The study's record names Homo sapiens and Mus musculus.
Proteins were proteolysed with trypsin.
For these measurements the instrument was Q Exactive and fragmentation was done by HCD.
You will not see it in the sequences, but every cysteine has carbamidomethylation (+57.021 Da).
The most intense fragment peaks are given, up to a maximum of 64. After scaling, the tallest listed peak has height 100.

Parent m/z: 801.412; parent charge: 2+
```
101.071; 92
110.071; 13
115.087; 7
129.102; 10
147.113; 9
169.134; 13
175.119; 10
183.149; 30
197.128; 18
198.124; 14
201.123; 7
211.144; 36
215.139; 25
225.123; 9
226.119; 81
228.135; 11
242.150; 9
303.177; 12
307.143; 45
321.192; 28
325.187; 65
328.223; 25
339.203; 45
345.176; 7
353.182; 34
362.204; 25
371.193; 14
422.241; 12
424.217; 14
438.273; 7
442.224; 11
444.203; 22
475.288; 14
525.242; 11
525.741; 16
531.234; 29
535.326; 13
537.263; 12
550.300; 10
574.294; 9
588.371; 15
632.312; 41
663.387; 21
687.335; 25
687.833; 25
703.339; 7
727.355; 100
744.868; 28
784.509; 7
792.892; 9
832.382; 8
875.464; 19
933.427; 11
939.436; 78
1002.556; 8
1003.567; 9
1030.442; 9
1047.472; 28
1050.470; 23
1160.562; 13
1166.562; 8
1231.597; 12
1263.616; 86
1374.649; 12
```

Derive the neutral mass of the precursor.
Applying (m/z − 1.00728) × 2 yields 1600.809 Da.

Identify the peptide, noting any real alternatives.
LPQPVQPDPVSHCK (0.99)

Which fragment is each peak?
101.07,imm(Q)
110.07,imm(H)
129.10,y(1)-H2O
147.11,y(1)
169.13,int. PV-CO
183.15,a(2)
197.13,int. PV
198.12,int. PQ-CO
211.14,b(2)
226.12,int. PQ
228.14,int. VQ
307.14,y(2)
321.19,b(3)-H2O
325.19,int. QPV
339.20,b(3)
422.24,int. PQPV
444.20,y(3)
525.24,y(9)-H2O(2+)
525.74,y(9)-NH3(2+)
531.23,y(4)
535.33,b(5)
537.26,int. PVQPD
550.30,int. PQPVQ
632.31,y(11)(2+)
663.39,b(6)
687.34,y(12)-H2O(2+)
687.83,y(12)-NH3(2+)
727.36,y(6)
744.87,y(13)(2+)
792.89,prec-NH3(2+)
875.46,b(8)
939.44,y(8)
1050.47,y(9)-NH3
1166.56,y(10)
1263.62,y(11)
1374.65,y(12)-NH3

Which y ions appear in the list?
y1, y2, y3, y4, y6, y8, y10, y11 and y13.

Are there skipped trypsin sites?
No site was missed.

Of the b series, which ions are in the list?
b2, b3, b5, b6 and b8.

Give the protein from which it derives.
Integrin beta-1 (ITGB1, P05556, Homo sapiens), residues 679 to 692.